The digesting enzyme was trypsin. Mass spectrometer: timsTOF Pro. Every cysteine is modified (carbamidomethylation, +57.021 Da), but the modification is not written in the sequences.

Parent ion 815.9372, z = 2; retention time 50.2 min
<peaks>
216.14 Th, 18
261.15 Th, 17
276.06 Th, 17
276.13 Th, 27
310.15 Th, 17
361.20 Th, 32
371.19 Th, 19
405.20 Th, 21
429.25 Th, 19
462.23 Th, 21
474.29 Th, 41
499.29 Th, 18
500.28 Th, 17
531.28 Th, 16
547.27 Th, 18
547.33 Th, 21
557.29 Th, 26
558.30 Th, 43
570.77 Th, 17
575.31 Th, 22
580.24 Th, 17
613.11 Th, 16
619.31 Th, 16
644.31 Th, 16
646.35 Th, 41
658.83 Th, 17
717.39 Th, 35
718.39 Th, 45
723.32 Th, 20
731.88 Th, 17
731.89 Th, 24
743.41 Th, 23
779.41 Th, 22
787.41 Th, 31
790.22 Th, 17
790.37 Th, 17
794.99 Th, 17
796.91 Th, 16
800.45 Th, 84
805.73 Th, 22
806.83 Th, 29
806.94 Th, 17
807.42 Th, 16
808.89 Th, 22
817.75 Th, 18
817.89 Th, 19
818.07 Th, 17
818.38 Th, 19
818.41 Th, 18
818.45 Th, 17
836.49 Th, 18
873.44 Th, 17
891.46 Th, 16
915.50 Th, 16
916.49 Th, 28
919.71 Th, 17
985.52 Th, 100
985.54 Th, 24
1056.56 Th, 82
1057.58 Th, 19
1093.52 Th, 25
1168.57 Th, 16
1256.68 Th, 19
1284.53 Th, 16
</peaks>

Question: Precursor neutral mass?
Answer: 1629.860 Da, from (m/z − 1.00728) × 2.

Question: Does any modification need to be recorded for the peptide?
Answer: No modifications to list.

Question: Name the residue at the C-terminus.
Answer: Lysine, i.e. K.

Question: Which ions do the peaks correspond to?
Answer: AFG internal at 276.13; y3 at 361.20; b5 at 462.23; y4 at 474.29; b6 at 575.31; b7 at 646.35; b8 at 717.39; y7 at 743.41; y8 at 800.45; precursor-H2O 2+ at 806.94; precursor-NH3 2+ at 807.42; b11 at 985.52; y11 at 1056.56; y13 at 1256.68

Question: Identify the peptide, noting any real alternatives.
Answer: VAFGSLAANGPTALVDK
P(correct): 0.99

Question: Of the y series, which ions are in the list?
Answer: y3, y4, y7, y8, y11 and y13.